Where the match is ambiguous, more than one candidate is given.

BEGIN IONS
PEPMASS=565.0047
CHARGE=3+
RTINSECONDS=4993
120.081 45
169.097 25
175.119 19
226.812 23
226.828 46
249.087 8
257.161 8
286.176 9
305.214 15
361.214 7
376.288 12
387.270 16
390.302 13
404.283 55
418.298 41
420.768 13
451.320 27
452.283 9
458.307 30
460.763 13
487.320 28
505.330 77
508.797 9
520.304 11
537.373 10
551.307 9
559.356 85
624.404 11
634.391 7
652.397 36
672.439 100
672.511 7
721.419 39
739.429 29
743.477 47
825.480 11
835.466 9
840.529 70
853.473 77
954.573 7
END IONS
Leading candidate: (+304.21)-VTFSNPAITALVR
Est. probability: 0.99
PTMs: a TMTpro tag on the N-terminus | Calculated monoisotopic mass: 1691.9895 Da | Mass error: +1.6 ppm | Backbone bonds with an ion: 11 of 12 | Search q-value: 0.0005 | Protein match: Nitrogen fixation specific regulatory protein NifA (nifA, Q6MRD2) | Order not fixed by the main ion series: L11-V12
Annotated peaks:
175.119  y1
387.270  y3
458.307  y4
559.356  y5
672.439  y6
743.477  y7
840.529  y8
420.768  y8^2+
954.573  y9
404.283  b1
505.330  b2
652.397  b3
739.429  b4
853.473  b5
257.161  y2-17
487.320  b2-18
634.391  b3-18
721.419  b4-18
835.466  b5-18
376.288  a1
624.404  a3
825.480  a5
169.097  int(PA)
286.176  int(AIT)
120.081  F immonium
305.214  cleaved tag

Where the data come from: In terms of species, the sample is from Bdellovibrio bacteriovorus HD100. Experimental condition: strain: HD100 and K-12 MG1655; material: cell pellet; genotype: wild type; medium: Ca/HEPES buffer. Digested with trypsin. The data come from Orbitrap Fusion Lumos.